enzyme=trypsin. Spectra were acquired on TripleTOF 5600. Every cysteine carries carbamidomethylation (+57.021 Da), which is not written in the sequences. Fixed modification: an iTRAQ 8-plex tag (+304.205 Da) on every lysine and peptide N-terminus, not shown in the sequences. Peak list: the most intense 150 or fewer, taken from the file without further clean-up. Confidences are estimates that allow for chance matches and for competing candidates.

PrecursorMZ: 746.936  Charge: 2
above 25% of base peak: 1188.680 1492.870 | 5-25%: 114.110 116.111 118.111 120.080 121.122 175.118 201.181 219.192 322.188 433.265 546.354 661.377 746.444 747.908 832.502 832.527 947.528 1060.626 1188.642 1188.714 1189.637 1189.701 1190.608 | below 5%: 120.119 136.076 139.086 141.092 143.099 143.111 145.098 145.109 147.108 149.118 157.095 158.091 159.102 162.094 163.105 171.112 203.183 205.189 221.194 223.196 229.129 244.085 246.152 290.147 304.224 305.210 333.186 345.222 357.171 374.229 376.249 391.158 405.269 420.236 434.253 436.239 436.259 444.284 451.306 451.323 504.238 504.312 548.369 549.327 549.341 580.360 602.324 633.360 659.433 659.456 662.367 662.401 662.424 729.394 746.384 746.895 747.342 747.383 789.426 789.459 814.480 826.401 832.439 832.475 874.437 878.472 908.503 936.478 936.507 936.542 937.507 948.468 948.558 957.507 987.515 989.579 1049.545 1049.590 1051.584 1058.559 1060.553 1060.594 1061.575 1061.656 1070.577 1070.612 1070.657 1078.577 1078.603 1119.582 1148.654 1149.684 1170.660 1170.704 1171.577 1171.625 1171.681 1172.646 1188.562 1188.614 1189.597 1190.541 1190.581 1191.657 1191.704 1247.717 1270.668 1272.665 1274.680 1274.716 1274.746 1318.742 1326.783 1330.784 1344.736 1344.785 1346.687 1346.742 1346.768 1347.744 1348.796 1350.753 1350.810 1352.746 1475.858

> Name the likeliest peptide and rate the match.
- QIDQFLVVAR [very high]

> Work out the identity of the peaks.
reporter 114.110
reporter 116.111
reporter 118.111
reporter 120.119
reporter 121.122
y1-NH3 158.091
y1 175.118
y2-NH3 229.129
y2 246.152
tag ion 305.210
y3 345.222
int IDQ 357.171
int DQF 391.158
a1 405.269
b1 433.265
y4 444.284
int IDQF 504.238
b2 546.354
b3 661.377
b4 789.426
y7 832.502
a5 908.503
b5 936.507
y8 947.528
b6 1049.590
y9 1060.626
b7 1148.654
b8 1247.717
b9 1318.742
precursor 1492.870

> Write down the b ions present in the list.
b1, b2, b3, b4, b5, b6, b7, b8 and b9.

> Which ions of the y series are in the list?
y1, y2, y3, y4, y7, y8 and y9.